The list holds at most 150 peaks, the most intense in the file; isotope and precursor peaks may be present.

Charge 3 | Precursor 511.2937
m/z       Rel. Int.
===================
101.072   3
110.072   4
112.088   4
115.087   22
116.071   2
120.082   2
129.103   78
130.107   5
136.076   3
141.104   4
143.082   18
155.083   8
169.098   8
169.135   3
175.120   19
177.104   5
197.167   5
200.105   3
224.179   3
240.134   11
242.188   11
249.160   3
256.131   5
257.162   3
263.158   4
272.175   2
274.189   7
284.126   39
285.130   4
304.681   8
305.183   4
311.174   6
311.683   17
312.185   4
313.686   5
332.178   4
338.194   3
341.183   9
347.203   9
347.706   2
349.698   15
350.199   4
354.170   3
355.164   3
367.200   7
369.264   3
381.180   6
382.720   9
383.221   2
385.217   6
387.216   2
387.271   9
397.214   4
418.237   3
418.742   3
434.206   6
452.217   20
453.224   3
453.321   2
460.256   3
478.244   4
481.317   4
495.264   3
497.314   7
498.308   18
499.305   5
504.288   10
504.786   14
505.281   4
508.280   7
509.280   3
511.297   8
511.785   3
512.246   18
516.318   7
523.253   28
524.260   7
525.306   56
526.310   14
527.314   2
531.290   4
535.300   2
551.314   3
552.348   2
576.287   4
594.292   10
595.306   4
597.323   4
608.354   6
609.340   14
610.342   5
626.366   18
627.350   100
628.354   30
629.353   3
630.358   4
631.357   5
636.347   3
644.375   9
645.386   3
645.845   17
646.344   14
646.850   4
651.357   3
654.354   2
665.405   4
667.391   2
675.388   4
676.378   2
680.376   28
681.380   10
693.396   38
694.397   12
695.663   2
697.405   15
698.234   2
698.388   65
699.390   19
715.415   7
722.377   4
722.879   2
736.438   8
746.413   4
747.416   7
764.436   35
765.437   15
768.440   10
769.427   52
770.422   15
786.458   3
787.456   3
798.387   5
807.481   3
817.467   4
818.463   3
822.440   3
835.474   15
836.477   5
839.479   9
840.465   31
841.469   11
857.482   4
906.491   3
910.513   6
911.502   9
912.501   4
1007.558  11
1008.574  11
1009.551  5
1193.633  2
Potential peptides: unassigned

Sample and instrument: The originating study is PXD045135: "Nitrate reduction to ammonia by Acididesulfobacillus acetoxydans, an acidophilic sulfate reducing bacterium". organism=Acididesulfobacillus acetoxydans. Conditions of this sample: strain: DSM 29876; material: cells; medium: anoxic basal medium with glycerol and yeast extract; time: mid-exponential phase; treatment: sulfate as electron acceptor (20 mM sulfate). The digest was prepared with trypsin. The peptide ions were fragmented by HCD; the mass spectrometer was Orbitrap Exploris 480.